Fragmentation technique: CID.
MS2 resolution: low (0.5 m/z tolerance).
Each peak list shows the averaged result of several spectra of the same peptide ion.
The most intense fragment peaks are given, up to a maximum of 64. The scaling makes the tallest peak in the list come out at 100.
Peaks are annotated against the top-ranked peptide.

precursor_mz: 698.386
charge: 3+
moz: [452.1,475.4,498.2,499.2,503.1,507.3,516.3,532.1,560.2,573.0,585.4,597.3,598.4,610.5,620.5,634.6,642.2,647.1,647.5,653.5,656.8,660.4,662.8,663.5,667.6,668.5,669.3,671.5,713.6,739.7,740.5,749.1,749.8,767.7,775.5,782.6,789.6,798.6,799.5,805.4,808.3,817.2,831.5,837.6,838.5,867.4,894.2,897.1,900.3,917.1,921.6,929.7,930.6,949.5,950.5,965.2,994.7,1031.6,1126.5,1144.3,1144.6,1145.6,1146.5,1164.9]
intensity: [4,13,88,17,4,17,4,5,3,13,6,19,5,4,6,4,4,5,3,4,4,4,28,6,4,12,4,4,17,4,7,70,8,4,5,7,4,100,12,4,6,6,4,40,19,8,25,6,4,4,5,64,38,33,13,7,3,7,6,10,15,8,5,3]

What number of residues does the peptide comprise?
It contains 21 residues.

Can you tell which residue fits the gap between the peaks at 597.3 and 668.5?
Measured gap 71.2 versus residue mass 71.0: a match to alanine (A).

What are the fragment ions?
mz,ion
798.6,b(17)(2+)
498.2,y(4)
749.1,b(16)(2+)
949.5,y(9)
597.3,y(5)
499.2,y(4) iso1
507.3,b(11)-H2O(2+)
713.6,b(15)(2+)
1144.6,b(12)
950.5,y(9) iso1
475.4,y(9)(2+)
573.0,b(12)(2+)
668.5,y(6)
1145.6,b(12) iso1
1031.6,b(11)
598.4,y(5) iso1
656.8,b(14)(2+)
516.3,b(11)(2+)
503.1,b(5)
831.5,y(17)(2+)
560.2,b(6)

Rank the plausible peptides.
NM[Oxidation]VAAGSGITLLPALAVPPER [near certain]

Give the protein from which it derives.
DNA-binding transcriptional dual regulator OxyR (oxyR, P0ACQ4), residues 229 to 249.